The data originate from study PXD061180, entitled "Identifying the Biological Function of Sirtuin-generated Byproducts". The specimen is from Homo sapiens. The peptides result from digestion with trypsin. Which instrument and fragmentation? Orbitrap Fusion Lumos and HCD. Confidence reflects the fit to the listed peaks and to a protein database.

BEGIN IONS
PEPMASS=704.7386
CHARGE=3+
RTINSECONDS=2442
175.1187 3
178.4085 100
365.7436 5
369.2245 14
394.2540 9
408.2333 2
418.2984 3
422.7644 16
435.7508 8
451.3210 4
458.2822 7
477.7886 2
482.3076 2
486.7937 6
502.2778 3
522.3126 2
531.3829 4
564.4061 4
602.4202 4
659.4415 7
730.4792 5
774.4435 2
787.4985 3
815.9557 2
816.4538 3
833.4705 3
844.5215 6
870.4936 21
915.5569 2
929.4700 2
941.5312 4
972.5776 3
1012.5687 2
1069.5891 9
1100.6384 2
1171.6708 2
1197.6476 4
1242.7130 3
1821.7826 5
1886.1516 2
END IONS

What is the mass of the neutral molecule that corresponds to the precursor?
Evaluating 3 × (m/z − 1.00728) gives 2111.194 Da.

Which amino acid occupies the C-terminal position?
Residue: arginine (R).

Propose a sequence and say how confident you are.
[TMTpro]-LLAGAGGAGAGAAPGPHLPPR
Chance of being right: 99%
Alternatives: -

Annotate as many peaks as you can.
{"175.1187": "y1", "369.2245": "y3", "418.2984": "b1", "435.7508": "y8++", "482.3076": "y4", "502.2778": "int PGPHL", "531.3829": "b2", "602.4202": "b3", "659.4415": "b4", "730.4792": "b5", "787.4985": "b6", "815.9557": "b17++", "816.4538": "b17++ M+1", "844.5215": "b7", "870.4936": "y8", "915.5569": "b8", "941.5312": "y9", "972.5776": "b9", "1012.5687": "y10", "1069.5891": "y11", "1100.6384": "b11", "1171.6708": "b12", "1197.6476": "y13", "1242.7130": "b13"}

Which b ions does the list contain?
b1, b2, b3, b4, b5, b6, b7, b8, b9, b11, b12, b13 and b17.